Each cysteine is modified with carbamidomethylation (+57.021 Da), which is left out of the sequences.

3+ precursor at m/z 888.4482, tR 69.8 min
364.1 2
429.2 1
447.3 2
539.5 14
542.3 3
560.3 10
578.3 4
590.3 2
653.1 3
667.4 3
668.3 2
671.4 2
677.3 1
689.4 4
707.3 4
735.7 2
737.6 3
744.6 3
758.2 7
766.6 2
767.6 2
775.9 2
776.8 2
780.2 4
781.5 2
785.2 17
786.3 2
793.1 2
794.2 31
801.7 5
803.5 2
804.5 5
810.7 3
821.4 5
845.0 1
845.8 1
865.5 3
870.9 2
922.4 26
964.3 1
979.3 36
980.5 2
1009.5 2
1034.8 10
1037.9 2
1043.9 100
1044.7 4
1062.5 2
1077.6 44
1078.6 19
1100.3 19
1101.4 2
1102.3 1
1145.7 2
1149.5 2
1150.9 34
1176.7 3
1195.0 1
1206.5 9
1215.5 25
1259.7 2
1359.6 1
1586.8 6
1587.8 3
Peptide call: SFETIENPGSSPLKVPDQFGASVEK
Conf.: 99%
PTMs: none
Monoisotopic mass: 2662.3126 Da
Bond coverage: 12 of 24
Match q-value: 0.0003
From protein: Phasin (GGE66_006768, A0A7W6YVG8)
Taxon: Rhizobium leguminosarum
Explained peaks: b4-H2O at 447.3, y10²⁺ at 539.5, b5-H2O at 560.3, b5 at 578.3, b6-H2O at 689.4, b6 at 707.3, y7 at 737.6, b14²⁺ at 744.6, b15-H2O²⁺ or b15-NH3²⁺ at 785.2, b15²⁺ at 794.2, y15²⁺ at 801.7, b7-H2O at 803.5, b7 at 821.4, y8 at 865.5, y18²⁺ at 922.4, y19²⁺ at 979.3, y20-H2O²⁺ at 1034.8, y20²⁺ at 1043.9, b10 at 1062.5, y10 at 1077.6, y10+i at 1078.6, y21²⁺ at 1100.3, b11 at 1149.5, y22²⁺ at 1150.9, y11 at 1176.7, y23-H2O²⁺ or y23-NH3²⁺ at 1206.5, y23²⁺ at 1215.5, b15 at 1586.8, b15+i at 1587.8

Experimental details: Recorded for this sample: material: root nodule bacteroids. Protease used: trypsin. The instrument in this experiment was LTQ Orbitrap; ions were fragmented by CID. Fragment masses are of low resolution, good to about 0.5 m/z.